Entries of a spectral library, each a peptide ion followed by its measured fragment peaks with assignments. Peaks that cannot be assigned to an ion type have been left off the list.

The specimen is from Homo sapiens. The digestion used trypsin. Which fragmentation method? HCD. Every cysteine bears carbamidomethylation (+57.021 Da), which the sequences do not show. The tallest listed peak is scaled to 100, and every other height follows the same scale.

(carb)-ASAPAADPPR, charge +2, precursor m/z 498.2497
115.050|23 "b1+"
175.119|8 "y1+"
184.072|61 "b2-H2O+"
202.082|30 "b2+"
240.134|7 "internal APA"
255.109|44 "b3-H2O+"
273.119|13 "b3+"
355.161|19 "internal PAAD"
362.193|70 "y7++"
369.225|100 "y3+"
555.289|8 "y5+"
626.326|9 "y6+"
723.379|84 "y7+"
881.450|6 "y9+"
Assignment confidence: 99%

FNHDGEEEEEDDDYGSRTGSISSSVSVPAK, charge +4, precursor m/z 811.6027
102.055|36 "immonium E"
110.072|9 "immonium H"
120.081|11 "immonium F"
129.102|14 "y1-H2O+"
130.086|10 "y1-NH3+"
136.076|33 "immonium Y"
147.113|27 "y1+"
197.129|6 "internal VP"
241.081|10 "internal EE-H2O"
259.091|9 "internal EE"
297.194|7 "y3-H2O+"
315.202|100 "y3+"
479.680|10 "b8++"
501.304|27 "y5+"
600.373|11 "y6+"
687.402|12 "y7+"
700.275|9 "b6+"
760.402|27 "y16++"
760.907|29 "y16++ isotope"
774.436|12 "y8+"
829.302|14 "b7+"
841.936|25 "y17++"
842.435|33 "y17++ isotope"
861.465|28 "y9+"
899.436|14 "y18++"
956.953|11 "y19++"
958.343|13 "b8+"
1014.480|14 "y20++"
1014.977|25 "y20++ isotope"
1087.400|12 "b9+"
1126.409|11 "b20-H2O++"
1126.908|25 "b20-NH3++"
Assignment confidence: 99%

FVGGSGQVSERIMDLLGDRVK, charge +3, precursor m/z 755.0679
101.071|2 "immonium Q"
120.081|86 "immonium F"
129.102|4 "y1-H2O+"
130.086|2 "y1-NH3+"
147.113|4 "y1+"
219.149|83 "a2+"
247.144|19 "b2+"
273.120|2 "internal SGQ"
304.166|3 "b3+"
361.187|2 "b4+"
402.282|7 "y3+"
574.329|6 "y5+"
658.382|2 "y11++"
673.021|2 "y19+++"
687.416|3 "y6+"
706.044|3 "y20+++"
732.350|1 "b14++"
749.396|1 "p-NH3+++"
766.417|7 "y13++"
800.499|12 "y7+"
815.950|6 "y14++"
879.975|2 "y15++"
899.981|1 "y16-NH3++"
908.491|7 "y16++"
915.528|3 "y8+"
952.005|6 "y17++"
972.008|1 "y18-NH3++"
980.518|7 "y18++"
1000.021|8 "y19-H2O++"
1000.522|14 "y19-H2O++ isotope"
1009.029|100 "y19++"
1058.565|6 "y20++"
Assignment confidence: 99%